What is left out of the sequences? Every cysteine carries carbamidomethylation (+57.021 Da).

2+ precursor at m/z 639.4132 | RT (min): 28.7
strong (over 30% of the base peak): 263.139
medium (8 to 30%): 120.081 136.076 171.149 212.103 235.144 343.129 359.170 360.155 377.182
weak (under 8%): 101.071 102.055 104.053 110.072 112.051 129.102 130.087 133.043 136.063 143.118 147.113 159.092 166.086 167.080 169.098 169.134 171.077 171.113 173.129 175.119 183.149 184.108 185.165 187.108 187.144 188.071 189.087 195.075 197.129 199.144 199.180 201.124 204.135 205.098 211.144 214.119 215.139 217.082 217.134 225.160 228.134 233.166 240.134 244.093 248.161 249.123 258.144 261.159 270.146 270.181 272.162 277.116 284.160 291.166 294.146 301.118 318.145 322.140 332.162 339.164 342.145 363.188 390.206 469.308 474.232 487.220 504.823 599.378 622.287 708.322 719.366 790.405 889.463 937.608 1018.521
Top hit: GLVAPLKPLIEK
Assignment confidence: 0.50
Measured neutral mass: 1276.812 Da
Identified fragments:
129.102 → y1-H2O
147.113 → y1
270.181 → b3
171.113 → b2
143.118 → a2
258.144 → y2-H2O
599.378 → y5
937.608 → y8
130.087 → y1-NH3
469.308 → y8 2+
504.823 → y9 2+
102.055 → Imm-E

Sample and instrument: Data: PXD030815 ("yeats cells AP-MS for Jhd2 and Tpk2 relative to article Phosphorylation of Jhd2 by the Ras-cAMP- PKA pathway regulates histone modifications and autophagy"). Taxon: Saccharomyces cerevisiae. Experimental condition: material: affinity-purified protein complexes from cell lysate; medium: YPD rich medium; time: grown to OD600 1.0; extract: anti-FLAG or IgG bead affinity purification, on-bead trypsin digest. Protein cleavage by trypsin. The fragmentation method was HCD, and the measurements were made on Q Exactive HF.